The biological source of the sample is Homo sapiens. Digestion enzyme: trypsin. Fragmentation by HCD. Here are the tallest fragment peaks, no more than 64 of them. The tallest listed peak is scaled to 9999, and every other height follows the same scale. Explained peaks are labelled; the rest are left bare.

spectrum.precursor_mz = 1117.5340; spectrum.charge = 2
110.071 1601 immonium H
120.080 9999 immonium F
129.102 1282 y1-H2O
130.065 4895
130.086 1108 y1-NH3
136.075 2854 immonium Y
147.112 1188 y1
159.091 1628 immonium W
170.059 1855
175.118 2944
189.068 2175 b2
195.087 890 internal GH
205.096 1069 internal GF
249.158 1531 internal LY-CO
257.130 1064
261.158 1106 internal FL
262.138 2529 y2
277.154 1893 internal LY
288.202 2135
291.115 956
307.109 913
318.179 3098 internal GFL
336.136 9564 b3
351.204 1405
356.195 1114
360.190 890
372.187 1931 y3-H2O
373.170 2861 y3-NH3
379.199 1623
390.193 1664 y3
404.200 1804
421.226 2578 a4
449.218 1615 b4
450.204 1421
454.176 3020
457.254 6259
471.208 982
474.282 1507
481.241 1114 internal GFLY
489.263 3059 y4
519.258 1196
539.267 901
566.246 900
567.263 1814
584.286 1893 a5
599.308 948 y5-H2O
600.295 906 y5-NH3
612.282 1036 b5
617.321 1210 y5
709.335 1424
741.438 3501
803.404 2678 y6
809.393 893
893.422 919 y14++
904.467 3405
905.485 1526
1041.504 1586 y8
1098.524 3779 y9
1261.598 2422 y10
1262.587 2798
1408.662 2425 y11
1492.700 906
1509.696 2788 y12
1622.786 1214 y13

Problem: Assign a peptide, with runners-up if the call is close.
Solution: MGFLYLTFYGHTWQVQDK
Estimated confidence: high
Other candidates: none found

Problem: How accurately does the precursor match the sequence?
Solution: By calculation the m/z is 1117.5406, which means an error of -5.9 ppm.

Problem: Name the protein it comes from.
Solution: Gamma-butyrobetaine dioxygenase (BBOX1, O75936), residues 169 to 186.